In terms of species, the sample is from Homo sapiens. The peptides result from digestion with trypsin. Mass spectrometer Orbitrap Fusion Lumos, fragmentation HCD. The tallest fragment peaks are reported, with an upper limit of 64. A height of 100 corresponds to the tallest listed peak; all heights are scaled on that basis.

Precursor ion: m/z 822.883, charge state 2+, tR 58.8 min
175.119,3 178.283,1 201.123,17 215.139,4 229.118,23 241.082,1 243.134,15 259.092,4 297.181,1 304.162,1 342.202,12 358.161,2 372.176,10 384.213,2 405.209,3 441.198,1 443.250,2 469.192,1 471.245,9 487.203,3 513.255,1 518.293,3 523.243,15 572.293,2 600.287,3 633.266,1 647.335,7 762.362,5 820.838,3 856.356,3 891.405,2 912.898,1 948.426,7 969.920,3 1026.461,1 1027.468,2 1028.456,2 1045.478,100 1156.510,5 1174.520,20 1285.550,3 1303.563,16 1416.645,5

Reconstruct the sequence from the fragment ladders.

Precursor record: m/z 822.883 | charge 2+ | neutral mass 1643.751 Da.

y-ion series, C-terminus onward, starting at 19.018 (water plus a proton):
y1 175.119: +156.101 = R
y2 304.162: +129.043 = E
y3 405.209: +101.047 = T
y4 518.293: +113.084 = L/I
y5 647.335: +129.042 = E
y6 762.362: +115.027 = D
y7 891.405: +129.043 = E
y8 948.426: +57.021 = G
y9 1045.478: +97.052 = P
y10 1174.520: +129.042 = E
y11 1303.563: +129.043 = E
y12 1416.645: +113.082 = L/I
From the last y ion to the whole peptide (MH+): 228.11 = tentatively D + L/I, or E + V, order unknown

b ions in order from the N-terminus, measured from a proton (1.007):
b2 229.118: +228.111 = tentatively D + L/I, or E + V, or M + P, order unknown
b3 342.202: +113.084 = L/I
b4 471.245: +129.043 = E
b5 600.287: +129.042 = E

Combined: [gap 228.111]LEEPGEDELTER. These steps give only the mass of each gap. L stands for leucine or isoleucine, which have the same mass.

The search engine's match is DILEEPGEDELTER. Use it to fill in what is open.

228.111 = DI (calculated 228.111)
Its calculated mass is 1643.753 Da, and the precursor gives 1643.751.

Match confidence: 99%
Peak assignments:
175.119 → y1
304.162 → y2
405.209 → y3
518.293 → y4
647.335 → y5
762.362 → y6
891.405 → y7
948.426 → y8
1045.478 → y9
523.243 → y9 2+
1174.520 → y10
1303.563 → y11
1416.645 → y12
229.118 → b2
342.202 → b3
471.245 → b4
600.287 → b5
1027.468 → y9-H2O
1028.456 → y9-NH3
1156.510 → y10-H2O
1285.550 → y11-H2O
201.123 → a2
443.250 → a4
572.293 → a5
215.139 → int LT
241.082 → int EE-H2O
243.134 → int LE
259.092 → int EE
358.161 → int DEL
372.176 → int LEE
487.203 → int EDEL